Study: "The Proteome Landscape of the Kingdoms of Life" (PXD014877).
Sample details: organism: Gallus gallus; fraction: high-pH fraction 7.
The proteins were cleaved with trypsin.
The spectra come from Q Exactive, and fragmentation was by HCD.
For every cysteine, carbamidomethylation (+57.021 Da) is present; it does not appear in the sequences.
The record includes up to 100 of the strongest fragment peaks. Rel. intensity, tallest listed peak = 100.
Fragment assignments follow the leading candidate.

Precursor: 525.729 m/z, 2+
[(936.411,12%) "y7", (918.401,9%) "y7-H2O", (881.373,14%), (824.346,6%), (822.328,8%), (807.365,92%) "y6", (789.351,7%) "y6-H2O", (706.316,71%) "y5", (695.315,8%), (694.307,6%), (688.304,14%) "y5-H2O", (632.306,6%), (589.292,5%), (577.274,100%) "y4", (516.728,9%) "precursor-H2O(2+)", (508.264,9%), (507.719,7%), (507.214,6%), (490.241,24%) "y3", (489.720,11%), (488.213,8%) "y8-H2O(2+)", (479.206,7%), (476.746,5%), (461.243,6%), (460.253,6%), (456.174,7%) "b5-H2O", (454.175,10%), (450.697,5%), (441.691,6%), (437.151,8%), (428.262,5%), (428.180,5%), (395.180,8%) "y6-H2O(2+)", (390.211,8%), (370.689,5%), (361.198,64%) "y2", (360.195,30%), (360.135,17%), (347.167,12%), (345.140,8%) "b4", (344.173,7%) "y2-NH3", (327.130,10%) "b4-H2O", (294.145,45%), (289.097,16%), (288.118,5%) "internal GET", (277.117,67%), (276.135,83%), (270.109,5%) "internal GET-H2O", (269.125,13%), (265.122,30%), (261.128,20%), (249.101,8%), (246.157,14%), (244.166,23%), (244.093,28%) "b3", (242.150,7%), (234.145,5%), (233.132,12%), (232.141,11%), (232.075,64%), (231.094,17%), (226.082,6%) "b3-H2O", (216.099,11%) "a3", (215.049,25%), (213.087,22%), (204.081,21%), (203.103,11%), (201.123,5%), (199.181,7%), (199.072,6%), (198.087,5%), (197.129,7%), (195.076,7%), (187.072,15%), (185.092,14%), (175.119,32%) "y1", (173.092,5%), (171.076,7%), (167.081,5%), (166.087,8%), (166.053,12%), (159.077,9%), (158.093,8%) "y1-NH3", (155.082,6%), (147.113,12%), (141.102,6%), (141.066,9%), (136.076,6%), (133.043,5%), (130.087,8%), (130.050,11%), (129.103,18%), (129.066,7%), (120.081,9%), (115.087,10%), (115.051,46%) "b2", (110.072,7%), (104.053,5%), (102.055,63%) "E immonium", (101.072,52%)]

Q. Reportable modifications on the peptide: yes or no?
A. No modification to report.

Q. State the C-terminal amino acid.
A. Residue: arginine (R).

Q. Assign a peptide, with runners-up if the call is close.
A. GGETESEWR
Confidence: 0.99

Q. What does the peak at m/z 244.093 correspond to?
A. m/z 244.093 is due to b3, that is, the first 3 residues (GGE), charge 1+.

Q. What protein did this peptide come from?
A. Eukaryotic translation initiation factor 3 subunit A (EIF3A, A0A8V0XE72, Gallus gallus), residues 903 to 911.

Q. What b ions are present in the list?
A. b2, b3 and b4.

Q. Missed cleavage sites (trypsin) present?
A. No site was missed.